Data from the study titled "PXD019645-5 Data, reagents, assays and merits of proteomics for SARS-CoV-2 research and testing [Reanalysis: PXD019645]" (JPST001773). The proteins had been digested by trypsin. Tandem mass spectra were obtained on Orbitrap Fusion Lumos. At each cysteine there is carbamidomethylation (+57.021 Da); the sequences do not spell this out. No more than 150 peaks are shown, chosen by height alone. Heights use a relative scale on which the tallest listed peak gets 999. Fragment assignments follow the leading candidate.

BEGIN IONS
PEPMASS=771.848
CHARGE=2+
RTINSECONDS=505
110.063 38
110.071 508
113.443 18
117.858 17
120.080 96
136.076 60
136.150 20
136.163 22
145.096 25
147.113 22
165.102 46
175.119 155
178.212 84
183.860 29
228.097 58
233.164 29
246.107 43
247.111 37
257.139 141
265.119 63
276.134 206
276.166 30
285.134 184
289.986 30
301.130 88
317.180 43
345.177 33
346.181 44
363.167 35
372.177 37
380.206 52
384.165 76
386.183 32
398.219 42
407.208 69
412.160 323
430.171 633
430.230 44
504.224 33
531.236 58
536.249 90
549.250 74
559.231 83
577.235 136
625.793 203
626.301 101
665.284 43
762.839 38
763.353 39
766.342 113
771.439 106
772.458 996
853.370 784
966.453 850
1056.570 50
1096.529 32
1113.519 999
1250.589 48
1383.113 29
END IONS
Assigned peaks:
* 1113.519 = y(9)
* 966.453 = y(8)
* 853.370 = y(7)
* 430.171 = b(3)
* 110.071 = imm. H
* 412.160 = b(3)-H2O
* 625.793 = y(10)++
* 285.134 = HF internal
* 175.119 = y(1)
* 257.139 = HF-CO internal
* 577.235 = b(4)
* 766.342 = y(6)
* 120.080 = imm. F
* 536.249 = y(4)
* 301.130 = YH internal
* 559.231 = b(4)-H2O
* 407.208 = y(3)
* 265.119 = a(2)
* 136.076 = imm. Y
* 1250.589 = y(10)
* 665.284 = y(5)
* 398.219 = HFI internal
* 762.839 = precursor-H2O++
* 504.224 = b(8)++
* 276.166 = y(2)
Candidates, best first:
1. EYHFISTEEMTR [99%]
PTMs: none
Calculated monoisotopic mass: 1541.6820 Da
Intensity explained: 69%
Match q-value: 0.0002
Residues the ladder does not order: E1-Y2